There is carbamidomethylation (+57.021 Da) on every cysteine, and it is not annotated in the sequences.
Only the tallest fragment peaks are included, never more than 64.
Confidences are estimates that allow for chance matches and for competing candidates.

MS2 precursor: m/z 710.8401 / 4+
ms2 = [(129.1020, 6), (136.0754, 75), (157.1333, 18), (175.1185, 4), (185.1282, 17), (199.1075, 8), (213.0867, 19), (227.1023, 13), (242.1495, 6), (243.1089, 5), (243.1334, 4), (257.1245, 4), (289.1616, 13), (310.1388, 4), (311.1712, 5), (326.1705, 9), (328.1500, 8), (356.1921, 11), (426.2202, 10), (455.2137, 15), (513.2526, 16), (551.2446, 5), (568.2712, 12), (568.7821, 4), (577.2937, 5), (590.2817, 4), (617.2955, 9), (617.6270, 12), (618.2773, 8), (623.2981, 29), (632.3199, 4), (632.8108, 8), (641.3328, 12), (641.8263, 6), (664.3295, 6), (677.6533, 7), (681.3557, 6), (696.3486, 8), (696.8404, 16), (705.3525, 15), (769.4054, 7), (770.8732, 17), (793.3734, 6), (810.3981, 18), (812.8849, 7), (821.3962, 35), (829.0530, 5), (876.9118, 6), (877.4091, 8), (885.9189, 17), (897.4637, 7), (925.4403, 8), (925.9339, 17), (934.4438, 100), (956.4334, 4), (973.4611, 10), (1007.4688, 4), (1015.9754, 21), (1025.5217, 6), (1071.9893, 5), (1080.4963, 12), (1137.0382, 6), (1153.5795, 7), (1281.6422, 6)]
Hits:
#1 LAGNPDIEYPETMQQQQQQKSHGGR (prob. 99%)
Molecular formula: C118H186N38O42S
Calculated mass: 2839.3308 Da
Error: +0.2 ppm
Explained intensity: 93%
Bond coverage: 20 of 24
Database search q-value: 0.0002
Organism: Glycine max
Observed mass: 2839.331 Da
Fragment ions:
136.0754 → immonium Y
157.1333 → a2
175.1185 → y1
185.1282 → b2
199.1075 → internal PE-28
213.0867 → internal PD
227.1023 → internal PE
242.1495 → b3
243.1089 → internal AGN
243.1334 → internal IE
257.1245 → internal QQ
289.1616 → y3
310.1388 → internal PET-18
326.1705 → internal PDI
328.1500 → internal PET
356.1921 → b4
426.2202 → y4
455.2137 → internal PDIE
513.2526 → y5
551.2446 → b6-17
568.2712 → b6
568.7821 → y10-17^2+
577.2937 → y10^2+
618.2773 → internal PDIEY
623.2981 → y16^3+
632.3199 → y11-18^2+
632.8108 → y11-17^2+
664.3295 → b7-17
677.6533 → y17^3+
681.3557 → b7
696.3486 → y12-18^2+
696.8404 → y12-17^2+
705.3525 → y12^2+
769.4054 → y7
770.8732 → y13^2+
793.3734 → b8-17
810.3981 → b8
812.8849 → y14-17^2+
821.3962 → y14^2+
829.0530 → y21^3+
876.9118 → y15-18^2+
877.4091 → y15-17^2+
885.9189 → y15^2+
897.4637 → y8
925.4403 → y16-18^2+
925.9339 → y16-17^2+
934.4438 → y16^2+
956.4334 → b9-17
973.4611 → b9
1007.4688 → y17-17^2+
1015.9754 → y17^2+
1025.5217 → y9
1071.9893 → y18-17^2+
1080.4963 → y18^2+
1137.0382 → y19^2+
1153.5795 → y10
1281.6422 → y11

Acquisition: The protease used was trypsin. Fragmentation was carried out by HCD, with Orbitrap Exploris 480 as the instrument.